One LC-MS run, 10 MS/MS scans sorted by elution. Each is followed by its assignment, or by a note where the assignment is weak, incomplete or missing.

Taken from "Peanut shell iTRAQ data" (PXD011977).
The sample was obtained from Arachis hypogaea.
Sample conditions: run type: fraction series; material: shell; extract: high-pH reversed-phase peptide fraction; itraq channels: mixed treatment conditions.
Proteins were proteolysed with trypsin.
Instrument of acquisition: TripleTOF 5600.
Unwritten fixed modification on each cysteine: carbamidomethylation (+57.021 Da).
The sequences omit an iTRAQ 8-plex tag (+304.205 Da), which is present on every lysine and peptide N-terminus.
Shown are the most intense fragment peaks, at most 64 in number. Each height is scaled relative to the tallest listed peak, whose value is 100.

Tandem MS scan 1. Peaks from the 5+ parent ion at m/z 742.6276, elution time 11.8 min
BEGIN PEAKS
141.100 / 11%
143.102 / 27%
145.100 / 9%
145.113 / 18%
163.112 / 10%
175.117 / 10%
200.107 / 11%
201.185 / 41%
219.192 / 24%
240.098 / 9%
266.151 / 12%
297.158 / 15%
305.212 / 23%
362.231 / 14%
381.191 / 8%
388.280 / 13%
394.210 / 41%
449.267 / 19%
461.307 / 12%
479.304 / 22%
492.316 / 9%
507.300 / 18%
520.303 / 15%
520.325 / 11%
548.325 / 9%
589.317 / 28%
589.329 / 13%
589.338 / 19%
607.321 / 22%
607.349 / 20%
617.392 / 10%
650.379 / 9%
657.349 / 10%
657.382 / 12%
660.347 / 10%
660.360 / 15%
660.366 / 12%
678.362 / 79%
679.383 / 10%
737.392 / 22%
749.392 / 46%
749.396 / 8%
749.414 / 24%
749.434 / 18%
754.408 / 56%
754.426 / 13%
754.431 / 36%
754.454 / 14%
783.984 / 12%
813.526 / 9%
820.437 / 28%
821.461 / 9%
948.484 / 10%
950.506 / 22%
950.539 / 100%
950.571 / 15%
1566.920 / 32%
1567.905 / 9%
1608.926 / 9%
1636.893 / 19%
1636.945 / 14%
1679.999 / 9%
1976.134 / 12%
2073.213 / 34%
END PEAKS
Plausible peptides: {"GSASAAAQQQKPPAQLPSKPVPPSQAVR": "90%"}
Modifications: only the fixed ones
Calculated monoisotopic mass: 3708.1203 Da
Share of listed intensity explained: 45%
Bonds covered: 13 of 27
Source protein: Hyaluronan/mRNA-binding protein domain-containing protein (Ahy_B09g095376, A0A444XDN9)
Fragment matches:
ion	m/z
y1+	175.117
internal PPA	266.151
cleaved tag	305.212
b1+	362.231
internal PPAQ	394.210
b2+	449.267
a3+	492.316
b3+	520.303
b4-H2O+	589.329
internal PSK	617.392
a5+	650.379
b5-H2O+	660.360
b5+	678.362
y7-NH3+	737.392
b6+	749.414
y7+	754.426
b7+	820.437
y9+	950.539
y12+	1566.920
a11+	1608.926
b11+	1636.945
y13+	1679.999
y16+	1976.134
y17+	2073.213

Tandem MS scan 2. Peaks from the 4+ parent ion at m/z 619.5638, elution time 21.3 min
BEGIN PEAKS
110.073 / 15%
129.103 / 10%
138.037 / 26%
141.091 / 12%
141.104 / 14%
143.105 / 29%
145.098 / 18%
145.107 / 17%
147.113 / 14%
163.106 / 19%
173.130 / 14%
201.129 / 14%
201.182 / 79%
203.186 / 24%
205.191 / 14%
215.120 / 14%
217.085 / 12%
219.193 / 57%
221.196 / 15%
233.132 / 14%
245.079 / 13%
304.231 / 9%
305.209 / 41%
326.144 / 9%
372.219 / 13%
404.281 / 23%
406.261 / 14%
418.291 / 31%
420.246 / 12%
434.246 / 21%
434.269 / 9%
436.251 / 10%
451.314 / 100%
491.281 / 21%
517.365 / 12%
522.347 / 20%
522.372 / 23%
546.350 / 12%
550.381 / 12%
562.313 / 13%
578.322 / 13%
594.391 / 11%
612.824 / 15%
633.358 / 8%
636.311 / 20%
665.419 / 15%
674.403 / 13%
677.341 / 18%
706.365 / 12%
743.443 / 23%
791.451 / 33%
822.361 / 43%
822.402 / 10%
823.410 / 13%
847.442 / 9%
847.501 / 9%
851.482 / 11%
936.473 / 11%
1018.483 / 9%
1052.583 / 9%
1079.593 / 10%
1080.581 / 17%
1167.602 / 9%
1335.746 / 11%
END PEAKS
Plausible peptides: {"DASFTISDNQIQGEDVK": "90%"}
Modifications: only the fixed ones
Calculated monoisotopic mass: 2474.2750 Da
Share of listed intensity explained: 15%
Bonds covered: 7 of 16
Fragment matches:
ion	m/z
b1+	420.246
y1+	451.314
b2+	491.281
y2+	550.381
b3+	578.322
y3+	665.419
y5+	851.482

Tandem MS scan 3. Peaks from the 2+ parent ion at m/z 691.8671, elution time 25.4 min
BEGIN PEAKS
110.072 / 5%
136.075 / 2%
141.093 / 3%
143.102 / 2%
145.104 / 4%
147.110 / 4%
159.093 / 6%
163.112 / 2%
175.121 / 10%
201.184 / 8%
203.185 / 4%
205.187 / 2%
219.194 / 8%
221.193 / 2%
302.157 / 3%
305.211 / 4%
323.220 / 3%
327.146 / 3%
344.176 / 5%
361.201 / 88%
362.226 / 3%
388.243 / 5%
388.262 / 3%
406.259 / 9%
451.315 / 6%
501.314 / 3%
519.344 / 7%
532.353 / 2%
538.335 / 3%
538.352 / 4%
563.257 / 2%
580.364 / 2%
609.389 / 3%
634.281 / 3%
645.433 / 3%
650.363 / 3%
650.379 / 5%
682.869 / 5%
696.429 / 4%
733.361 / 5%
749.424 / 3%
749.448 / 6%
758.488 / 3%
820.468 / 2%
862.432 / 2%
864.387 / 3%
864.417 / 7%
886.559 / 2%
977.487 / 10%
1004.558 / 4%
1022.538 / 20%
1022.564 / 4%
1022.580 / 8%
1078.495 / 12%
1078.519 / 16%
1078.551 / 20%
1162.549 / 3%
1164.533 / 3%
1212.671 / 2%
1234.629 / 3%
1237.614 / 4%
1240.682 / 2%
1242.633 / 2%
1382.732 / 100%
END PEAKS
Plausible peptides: {"TLMVASDWR": "99%"}
Modifications: only the fixed ones
Calculated monoisotopic mass: 1381.7331 Da
Share of listed intensity explained: 60%
Bonds covered: 7 of 8
Source protein: NAD(+) diphosphatase (Ahy_B10g100660, A0A444WXE9)
Fragment matches:
ion	m/z
imm. W	159.093
y1+	175.121
cleaved tag	305.211
y2-NH3+	344.176
y2+	361.201
b1+	406.259
b2+	519.344
y4+	563.257
b3+	650.379
precursor-H2O++	682.869
y6+	733.361
b4+	749.448
y7+	864.417
y8+	977.487
b7-H2O+	1004.558
b7+	1022.538
precursor+	1382.732

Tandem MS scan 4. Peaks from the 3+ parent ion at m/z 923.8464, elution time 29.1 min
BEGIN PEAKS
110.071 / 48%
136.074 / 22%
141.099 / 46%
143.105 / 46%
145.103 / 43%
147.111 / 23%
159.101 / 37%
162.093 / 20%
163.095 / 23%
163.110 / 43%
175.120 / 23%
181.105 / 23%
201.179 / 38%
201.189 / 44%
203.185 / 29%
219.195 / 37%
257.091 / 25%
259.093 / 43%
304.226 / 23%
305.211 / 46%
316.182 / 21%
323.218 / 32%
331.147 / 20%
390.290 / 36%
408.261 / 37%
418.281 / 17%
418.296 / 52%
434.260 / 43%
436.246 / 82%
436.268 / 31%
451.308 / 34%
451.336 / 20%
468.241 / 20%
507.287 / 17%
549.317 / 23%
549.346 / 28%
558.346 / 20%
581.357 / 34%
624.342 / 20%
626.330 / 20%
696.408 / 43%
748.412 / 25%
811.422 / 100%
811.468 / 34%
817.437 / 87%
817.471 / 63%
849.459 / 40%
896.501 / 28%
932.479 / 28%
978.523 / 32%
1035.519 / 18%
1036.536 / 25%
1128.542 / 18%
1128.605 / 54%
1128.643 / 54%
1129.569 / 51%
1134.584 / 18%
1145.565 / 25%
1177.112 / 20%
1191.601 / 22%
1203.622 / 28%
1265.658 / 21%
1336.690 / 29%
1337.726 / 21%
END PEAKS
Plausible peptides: {"ESLEEELLMKGPGSFPLER": "65%"}
Fragment matches:
ion	m/z
y1+	175.120
cleaved tag	305.211
b1+	434.260
y10++	696.408
y6+	748.412
b15++	1128.605
b7+	1134.584
b16++	1177.112

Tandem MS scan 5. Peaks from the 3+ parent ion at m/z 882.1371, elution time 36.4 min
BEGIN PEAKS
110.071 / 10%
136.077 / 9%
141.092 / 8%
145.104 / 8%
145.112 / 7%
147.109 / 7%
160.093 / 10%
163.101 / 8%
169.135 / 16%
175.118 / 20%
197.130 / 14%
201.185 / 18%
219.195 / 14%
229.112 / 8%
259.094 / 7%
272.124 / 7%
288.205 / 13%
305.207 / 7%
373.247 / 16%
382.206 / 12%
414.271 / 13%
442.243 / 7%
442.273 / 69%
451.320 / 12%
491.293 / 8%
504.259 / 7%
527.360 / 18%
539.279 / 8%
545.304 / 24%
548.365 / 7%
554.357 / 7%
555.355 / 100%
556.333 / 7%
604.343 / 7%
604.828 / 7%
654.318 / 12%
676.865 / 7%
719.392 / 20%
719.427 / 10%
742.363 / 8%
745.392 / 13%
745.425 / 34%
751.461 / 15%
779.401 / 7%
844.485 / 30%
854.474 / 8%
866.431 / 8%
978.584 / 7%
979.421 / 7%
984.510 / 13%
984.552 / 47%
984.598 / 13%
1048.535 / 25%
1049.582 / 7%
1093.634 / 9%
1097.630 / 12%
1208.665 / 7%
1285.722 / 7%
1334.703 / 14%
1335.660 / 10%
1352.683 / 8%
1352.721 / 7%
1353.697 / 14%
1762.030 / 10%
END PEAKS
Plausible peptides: {"HIPVINDDSGMIGM(ox)VSIGDVVR": "95%", "HIPVINDDSGM(ox)IGMVSIGDVVR": "5%"}
Modifications: oxidation on M14
Calculated monoisotopic mass: 2643.3667 Da
Share of listed intensity explained: 57%
Bonds covered: 11 of 21
Source protein: CBS domain-containing protein (Ahy_B07g087366, A0A444YBV0)
Fragment matches, taking the likeliest candidate:
ion	m/z
imm. H	110.071
internal PV-CO	169.135
y1+	175.118
internal PV	197.130
internal GDV	272.124
a1+	414.271
b1+	442.273
a2+	527.360
internal PVIND	539.279
y5+	545.304
b2+	555.355
b8++	604.828
b10++	676.865
y7+	745.425
y8+	844.485
b6+	978.584
y10-CH4SO+	984.552
y10+	1048.535
b7+	1093.634
y11-CH4SO+	1097.630
b8+	1208.665
b10-H2O+	1334.703
b10-NH3+	1335.660
b10+	1352.721

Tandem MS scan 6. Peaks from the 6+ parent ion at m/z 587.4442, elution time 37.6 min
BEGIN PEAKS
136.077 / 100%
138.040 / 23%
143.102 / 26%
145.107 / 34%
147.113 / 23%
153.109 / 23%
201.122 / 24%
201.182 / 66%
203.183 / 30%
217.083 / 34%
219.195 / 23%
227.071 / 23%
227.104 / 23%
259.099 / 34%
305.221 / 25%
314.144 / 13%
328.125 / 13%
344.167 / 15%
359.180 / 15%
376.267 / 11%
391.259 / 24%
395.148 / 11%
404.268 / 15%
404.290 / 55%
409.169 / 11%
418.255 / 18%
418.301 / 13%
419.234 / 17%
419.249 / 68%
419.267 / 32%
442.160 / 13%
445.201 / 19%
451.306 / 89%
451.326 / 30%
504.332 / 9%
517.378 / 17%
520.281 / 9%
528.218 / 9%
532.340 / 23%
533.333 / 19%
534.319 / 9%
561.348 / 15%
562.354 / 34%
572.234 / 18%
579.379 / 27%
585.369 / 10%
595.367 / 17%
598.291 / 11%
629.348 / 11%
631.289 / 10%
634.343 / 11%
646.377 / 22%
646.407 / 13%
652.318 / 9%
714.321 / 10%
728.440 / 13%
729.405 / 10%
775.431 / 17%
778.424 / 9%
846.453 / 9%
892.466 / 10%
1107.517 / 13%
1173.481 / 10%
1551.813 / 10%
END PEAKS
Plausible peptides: {"NLNESEDQLAYEGPEFTDLDENLQK": "90%"}
Modifications: only the fixed ones
Calculated monoisotopic mass: 3518.7150 Da
Share of listed intensity explained: 25%
Bonds covered: 6 of 24
Source protein: Mitochondrial glycoprotein family protein (Ahy_B04g072628, A0A444ZNM1)
Fragment matches:
ion	m/z
imm. Y	136.077
a1+	391.259
b1+	419.249
y1+	451.326
b2+	532.340
y2-NH3+	562.354
y2+	579.379
b3-NH3+	629.348
b3+	646.377
b4+	775.431

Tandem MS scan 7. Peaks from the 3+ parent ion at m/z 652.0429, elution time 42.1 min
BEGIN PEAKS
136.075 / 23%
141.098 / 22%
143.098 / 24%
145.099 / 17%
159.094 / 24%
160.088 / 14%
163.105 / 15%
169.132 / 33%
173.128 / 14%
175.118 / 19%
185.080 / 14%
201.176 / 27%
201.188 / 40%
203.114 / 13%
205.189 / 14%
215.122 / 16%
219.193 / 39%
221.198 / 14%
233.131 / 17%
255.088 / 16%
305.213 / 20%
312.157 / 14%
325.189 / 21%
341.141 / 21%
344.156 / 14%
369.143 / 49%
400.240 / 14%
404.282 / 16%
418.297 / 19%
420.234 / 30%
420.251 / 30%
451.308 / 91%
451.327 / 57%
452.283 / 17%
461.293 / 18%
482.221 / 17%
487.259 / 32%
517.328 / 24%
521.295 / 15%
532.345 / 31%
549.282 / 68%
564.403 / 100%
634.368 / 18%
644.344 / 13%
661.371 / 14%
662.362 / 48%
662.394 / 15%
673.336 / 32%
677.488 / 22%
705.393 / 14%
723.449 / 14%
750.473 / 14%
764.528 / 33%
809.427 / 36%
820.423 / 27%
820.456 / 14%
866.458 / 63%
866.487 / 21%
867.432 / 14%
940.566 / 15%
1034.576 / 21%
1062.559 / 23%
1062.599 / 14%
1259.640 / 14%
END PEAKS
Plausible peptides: {"DEIFGPVQSILK": "99%"}
Modifications: only the fixed ones
Calculated monoisotopic mass: 1953.1396 Da
Share of listed intensity explained: 37%
Bonds covered: 10 of 11
Source protein: aldehyde dehydrogenase (NAD(+)) (Ahy_B01g054897, A0A445AUI1)
Fragment matches:
ion	m/z
cleaved tag	305.213
internal PVQ	325.189
b1+	420.234
y1+	451.327
a2+	521.295
b2+	549.282
y2+	564.403
a3+	634.368
b3-H2O+	644.344
b3+	662.362
y3+	677.488
y4+	764.528
b4+	809.427
b5+	866.458
a7+	1034.576
b7+	1062.559
b9-H2O+	1259.640

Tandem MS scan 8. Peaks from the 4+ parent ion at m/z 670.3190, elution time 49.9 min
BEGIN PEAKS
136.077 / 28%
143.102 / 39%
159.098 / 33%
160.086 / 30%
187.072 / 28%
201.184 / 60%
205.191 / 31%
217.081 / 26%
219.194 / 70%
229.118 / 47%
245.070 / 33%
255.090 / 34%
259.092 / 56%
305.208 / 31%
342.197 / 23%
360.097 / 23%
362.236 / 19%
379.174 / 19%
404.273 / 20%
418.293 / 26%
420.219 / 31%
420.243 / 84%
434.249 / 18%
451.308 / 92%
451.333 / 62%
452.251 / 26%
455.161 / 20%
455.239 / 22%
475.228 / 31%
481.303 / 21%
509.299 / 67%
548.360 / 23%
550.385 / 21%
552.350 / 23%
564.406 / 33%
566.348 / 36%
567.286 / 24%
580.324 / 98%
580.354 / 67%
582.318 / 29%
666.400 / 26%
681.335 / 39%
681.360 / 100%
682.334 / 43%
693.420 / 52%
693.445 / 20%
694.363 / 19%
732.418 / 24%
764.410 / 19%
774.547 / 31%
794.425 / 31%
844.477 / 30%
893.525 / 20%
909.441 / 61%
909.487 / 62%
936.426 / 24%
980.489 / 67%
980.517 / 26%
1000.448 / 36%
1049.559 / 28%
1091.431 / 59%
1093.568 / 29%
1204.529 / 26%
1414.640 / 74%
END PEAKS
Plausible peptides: {"DFNIDALLDEDLGDDM(ox)DK": "90%"}
Modifications: oxidation on M16
Calculated monoisotopic mass: 2677.2890 Da
Share of listed intensity explained: 23%
Bonds covered: 9 of 17
Source protein: CRAL-TRIO domain-containing protein (Ahy_A03g015855, A0A445E1M2)
Fragment matches:
ion	m/z
cleaved tag	305.208
b1+	420.243
y1+	451.308
y2+	566.348
b3+	681.360
b4+	794.425
b5+	909.441
b6+	980.489
y6+	1000.448
b7+	1093.568

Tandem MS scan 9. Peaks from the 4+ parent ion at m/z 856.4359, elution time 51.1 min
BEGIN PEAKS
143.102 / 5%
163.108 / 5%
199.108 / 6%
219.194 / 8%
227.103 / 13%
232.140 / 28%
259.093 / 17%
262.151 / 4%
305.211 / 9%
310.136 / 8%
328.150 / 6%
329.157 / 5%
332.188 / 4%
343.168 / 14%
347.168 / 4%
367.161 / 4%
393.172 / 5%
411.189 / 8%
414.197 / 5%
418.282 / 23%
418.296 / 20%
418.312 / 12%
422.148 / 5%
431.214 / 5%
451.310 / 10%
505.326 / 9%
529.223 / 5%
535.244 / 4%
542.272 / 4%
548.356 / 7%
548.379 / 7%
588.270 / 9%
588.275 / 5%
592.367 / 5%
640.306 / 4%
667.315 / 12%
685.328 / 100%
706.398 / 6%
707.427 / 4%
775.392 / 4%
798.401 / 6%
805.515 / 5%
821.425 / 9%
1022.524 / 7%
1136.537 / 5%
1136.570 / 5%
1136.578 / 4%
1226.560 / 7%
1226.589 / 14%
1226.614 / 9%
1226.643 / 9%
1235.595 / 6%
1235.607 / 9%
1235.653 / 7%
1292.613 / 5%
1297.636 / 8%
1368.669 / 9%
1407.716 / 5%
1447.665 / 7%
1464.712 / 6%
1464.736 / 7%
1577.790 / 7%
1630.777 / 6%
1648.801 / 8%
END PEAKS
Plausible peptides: {"TGAIDVCDQAEIAIHTM(ox)TFDYDALK": "60%", "ISSNNSNNVGDGLAFFIAAPETTIPPGSNGR via the M+1 peak": "15%"}
Fragment matches, taking the likeliest candidate:
ion	m/z
y1+	451.310
b8+	1136.570
b11-NH3+	1447.665
b11+	1464.712
b12+	1577.790
b13-H2O+	1630.777
b13+	1648.801

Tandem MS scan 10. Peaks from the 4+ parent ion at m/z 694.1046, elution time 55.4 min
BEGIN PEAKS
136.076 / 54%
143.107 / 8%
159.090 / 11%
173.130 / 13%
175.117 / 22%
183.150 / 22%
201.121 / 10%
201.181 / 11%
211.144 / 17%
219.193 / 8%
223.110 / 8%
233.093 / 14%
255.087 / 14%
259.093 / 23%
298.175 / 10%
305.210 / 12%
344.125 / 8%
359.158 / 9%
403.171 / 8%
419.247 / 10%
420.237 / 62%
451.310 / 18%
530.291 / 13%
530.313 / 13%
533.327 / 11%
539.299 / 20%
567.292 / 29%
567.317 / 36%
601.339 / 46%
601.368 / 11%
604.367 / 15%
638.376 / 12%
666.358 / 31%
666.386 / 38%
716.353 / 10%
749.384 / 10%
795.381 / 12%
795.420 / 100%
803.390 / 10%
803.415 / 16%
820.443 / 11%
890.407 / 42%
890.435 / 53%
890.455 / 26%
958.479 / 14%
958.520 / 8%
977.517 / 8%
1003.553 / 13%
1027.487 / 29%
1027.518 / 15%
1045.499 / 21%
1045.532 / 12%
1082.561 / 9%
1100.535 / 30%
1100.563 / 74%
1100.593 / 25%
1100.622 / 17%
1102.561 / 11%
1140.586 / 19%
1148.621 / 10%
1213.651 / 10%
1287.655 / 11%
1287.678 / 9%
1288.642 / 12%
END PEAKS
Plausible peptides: {"DFVEYSLEMAALPISSDANLQR": "99%"}
Modifications: only the fixed ones
Calculated monoisotopic mass: 2772.3947 Da
Share of listed intensity explained: 53%
Bonds covered: 14 of 21
Fragment matches:
ion	m/z
imm. Y	136.076
y1+	175.117
internal LP-CO	183.150
internal SL	201.121
internal LP	211.144
internal PIS	298.175
cleaved tag	305.210
b1+	420.237
y4+	530.313
b2+	567.317
y5+	601.339
a3+	638.376
b3+	666.386
b4+	795.420
y7+	803.390
y8+	890.435
b5+	958.479
b6-H2O+	1027.518
b6+	1045.499
y10-H2O+	1082.561
y10+	1100.563
b7-H2O+	1140.586
y11+	1213.651
b8+	1287.655